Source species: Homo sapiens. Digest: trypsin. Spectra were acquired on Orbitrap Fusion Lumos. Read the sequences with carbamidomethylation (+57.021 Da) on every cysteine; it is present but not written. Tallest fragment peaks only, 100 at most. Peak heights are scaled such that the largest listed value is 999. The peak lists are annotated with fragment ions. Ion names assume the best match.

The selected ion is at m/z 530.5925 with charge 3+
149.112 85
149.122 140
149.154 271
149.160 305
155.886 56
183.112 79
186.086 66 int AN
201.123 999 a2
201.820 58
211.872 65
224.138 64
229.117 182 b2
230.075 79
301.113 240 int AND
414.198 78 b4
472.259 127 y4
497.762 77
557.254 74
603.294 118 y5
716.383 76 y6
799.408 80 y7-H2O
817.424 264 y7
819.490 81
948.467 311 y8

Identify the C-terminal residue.
Lysine, K.

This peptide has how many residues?
Length: 14 residues.

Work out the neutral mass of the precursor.
With 1.00728 as the proton mass, (m/z − 1.00728) × 3 = 1588.756 Da.

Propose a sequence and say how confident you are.
- DLANDIMTLMSHTK (99%)

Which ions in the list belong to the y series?
y4, y5, y6, y7 and y8.

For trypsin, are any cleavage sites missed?
Count: 0.

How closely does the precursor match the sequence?
We calculate m/z 530.5936, so the error is -2.0 ppm.

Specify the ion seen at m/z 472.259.
m/z 472.259: y4, the last 4 residues (SHTK), charge 1+.